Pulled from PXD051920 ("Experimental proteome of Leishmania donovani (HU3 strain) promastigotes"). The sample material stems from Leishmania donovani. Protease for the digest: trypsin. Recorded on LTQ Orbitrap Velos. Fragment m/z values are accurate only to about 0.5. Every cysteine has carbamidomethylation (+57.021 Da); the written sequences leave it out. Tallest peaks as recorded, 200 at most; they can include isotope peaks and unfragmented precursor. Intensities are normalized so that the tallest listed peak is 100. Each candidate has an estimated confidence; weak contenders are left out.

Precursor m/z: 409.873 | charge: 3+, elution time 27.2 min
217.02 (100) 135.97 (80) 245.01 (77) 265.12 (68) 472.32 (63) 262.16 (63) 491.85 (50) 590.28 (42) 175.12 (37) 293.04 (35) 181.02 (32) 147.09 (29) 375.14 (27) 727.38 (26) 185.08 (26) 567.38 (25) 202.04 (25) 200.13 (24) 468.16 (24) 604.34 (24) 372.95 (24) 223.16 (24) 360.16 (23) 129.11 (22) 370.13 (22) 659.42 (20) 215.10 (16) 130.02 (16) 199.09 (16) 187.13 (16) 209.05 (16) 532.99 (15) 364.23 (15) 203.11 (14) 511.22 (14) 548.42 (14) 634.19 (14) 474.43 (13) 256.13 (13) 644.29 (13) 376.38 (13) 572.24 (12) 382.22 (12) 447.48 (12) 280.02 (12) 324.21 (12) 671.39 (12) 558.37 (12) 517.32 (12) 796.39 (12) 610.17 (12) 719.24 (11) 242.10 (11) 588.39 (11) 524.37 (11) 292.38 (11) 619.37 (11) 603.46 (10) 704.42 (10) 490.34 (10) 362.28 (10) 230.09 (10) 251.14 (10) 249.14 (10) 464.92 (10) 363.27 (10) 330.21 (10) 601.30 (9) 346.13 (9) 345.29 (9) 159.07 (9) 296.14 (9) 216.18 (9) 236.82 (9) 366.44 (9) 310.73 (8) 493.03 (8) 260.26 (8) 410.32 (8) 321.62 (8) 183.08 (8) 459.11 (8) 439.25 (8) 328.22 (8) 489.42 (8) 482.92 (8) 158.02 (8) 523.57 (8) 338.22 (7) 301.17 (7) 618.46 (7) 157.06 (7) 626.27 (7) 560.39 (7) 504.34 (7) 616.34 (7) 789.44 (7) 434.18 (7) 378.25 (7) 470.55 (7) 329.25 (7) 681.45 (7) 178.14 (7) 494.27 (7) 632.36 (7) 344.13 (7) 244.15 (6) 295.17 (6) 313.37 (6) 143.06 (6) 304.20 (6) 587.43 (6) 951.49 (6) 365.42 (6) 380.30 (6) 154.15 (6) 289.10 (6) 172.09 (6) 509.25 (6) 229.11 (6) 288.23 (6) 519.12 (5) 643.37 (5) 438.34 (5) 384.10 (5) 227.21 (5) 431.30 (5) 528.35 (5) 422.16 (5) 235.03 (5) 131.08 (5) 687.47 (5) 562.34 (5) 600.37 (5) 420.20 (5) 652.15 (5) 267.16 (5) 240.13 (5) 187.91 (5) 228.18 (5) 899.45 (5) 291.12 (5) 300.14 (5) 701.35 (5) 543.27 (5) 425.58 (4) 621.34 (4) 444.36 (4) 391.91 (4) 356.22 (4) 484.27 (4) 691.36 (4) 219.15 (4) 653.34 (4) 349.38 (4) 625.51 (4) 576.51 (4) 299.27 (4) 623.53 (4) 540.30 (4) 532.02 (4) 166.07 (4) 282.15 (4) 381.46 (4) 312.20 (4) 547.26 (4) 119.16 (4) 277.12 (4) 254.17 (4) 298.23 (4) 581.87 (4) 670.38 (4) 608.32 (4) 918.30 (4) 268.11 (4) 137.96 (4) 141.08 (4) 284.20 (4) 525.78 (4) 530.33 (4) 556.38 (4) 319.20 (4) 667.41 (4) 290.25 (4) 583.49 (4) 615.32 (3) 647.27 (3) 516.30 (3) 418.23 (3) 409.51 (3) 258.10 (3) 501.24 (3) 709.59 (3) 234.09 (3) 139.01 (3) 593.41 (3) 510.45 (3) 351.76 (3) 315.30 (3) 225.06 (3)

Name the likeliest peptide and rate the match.
YEAHHGCLIK
Confidence in the match: 0.99
Close rivals: none

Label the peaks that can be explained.
m/z 147.09: y1
m/z 260.26: y2
m/z 590.28: y5
m/z 727.38: y6
m/z 468.16: y8++
m/z 532.99: y9++
m/z 293.04: b2
m/z 501.24: b4
m/z 251.14: b4++
m/z 129.11: y1-H2O
m/z 346.13: b3-H2O
m/z 265.12: a2
m/z 364.23: y6++ or b3
m/z 135.97: Imm-Y

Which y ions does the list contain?
y1, y2, y5, y6, y8 and y9.